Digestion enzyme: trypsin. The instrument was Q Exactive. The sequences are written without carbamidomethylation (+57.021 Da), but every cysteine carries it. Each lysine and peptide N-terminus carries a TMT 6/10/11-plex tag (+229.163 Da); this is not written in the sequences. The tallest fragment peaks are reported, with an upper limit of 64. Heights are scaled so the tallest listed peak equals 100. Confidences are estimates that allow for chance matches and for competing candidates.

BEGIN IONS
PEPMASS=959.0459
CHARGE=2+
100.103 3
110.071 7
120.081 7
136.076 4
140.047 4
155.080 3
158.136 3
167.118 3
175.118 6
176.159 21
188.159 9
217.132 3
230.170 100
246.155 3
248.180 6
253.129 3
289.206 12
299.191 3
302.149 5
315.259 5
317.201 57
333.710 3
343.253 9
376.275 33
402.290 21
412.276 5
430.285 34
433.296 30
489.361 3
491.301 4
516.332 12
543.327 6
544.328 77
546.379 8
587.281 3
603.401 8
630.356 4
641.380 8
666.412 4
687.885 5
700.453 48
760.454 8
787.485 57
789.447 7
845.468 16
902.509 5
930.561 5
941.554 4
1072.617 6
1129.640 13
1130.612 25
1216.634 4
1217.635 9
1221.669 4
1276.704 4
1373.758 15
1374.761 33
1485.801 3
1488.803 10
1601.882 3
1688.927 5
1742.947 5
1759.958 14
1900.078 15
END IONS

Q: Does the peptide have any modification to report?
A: No, none.

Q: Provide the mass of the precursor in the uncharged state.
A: 1916.077 Da. Working: subtract the proton mass 1.00728 from the m/z, then multiply by 2.

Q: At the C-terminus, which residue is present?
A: The residue is lysine (K).

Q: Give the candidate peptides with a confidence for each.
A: SINPFGLGDSPGLGK
ID confidence: 0.99
Close rivals: n/a

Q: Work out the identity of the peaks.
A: 120.08 -> immonium F, 155.08 -> internal PG, 230.17 -> tag ion, 289.21 -> a1, 302.15 -> internal PFG, 317.20 -> b1, 376.28 -> y1, 402.29 -> a2, 412.28 -> b2-H2O, 430.29 -> b2, 433.30 -> y2, 516.33 -> a3, 544.33 -> b3, 546.38 -> y3, 587.28 -> internal PFGLGD, 603.40 -> y4, 641.38 -> b4, 700.45 -> y5, 787.49 -> y6, 845.47 -> b6, 902.51 -> y7, 1072.62 -> y9, 1129.64 -> y10, 1217.64 -> b10, 1276.70 -> y11, 1373.76 -> y12